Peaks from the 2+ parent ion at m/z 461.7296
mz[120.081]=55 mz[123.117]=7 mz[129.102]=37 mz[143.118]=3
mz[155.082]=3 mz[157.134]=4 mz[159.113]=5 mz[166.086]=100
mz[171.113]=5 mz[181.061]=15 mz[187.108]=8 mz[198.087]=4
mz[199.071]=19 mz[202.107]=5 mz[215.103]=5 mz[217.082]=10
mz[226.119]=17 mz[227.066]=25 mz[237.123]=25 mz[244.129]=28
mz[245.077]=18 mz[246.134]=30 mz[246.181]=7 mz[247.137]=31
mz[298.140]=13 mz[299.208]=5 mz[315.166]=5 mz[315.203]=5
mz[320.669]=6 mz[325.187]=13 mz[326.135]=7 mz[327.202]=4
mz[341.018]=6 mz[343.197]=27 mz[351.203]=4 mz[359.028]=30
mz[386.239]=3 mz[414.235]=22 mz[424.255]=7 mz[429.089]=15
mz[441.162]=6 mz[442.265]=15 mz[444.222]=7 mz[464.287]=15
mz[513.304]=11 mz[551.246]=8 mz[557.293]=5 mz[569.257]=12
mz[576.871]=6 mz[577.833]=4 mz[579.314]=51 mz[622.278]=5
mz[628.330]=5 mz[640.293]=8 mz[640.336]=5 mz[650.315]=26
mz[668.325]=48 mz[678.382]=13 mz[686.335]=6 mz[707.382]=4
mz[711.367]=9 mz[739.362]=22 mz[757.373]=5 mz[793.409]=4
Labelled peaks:
y1 166.086
y2 237.123
y4 464.287
y5 579.314
y6 678.382
y7 793.409
b2 245.077
b6 686.335
b7 757.373
b2-H2O 227.066
b3-H2O 326.135
b4-H2O 441.162
b5-H2O 569.257
b6-H2O 668.325
b7-H2O 739.362
a2 217.082
int VA-CO 143.118
int VA 171.113
int DV-CO 187.108
int DV 215.103
int DK 244.129
int KVA 299.208
int VDK 343.197
int DKVA 414.235
int VDKV 442.265
immonium F 120.081
ID: EDVDKVAF
Chance of being right: 0.99
Also possible: none
Modified residues: none; Elemental formula: C41H63N9O15; Precursor mass error: +0.3 ppm; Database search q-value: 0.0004; Measured neutral mass: 921.445 Da

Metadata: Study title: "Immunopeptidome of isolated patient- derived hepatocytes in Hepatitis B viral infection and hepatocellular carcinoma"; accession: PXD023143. The sample was taken from Homo sapiens. Sample conditions: extract: HLA-I bound peptides (immunoprecipitation). Measurement was carried out with no protease digestion. Peptides were fragmented with HCD and the spectra were recorded on Orbitrap Fusion Lumos.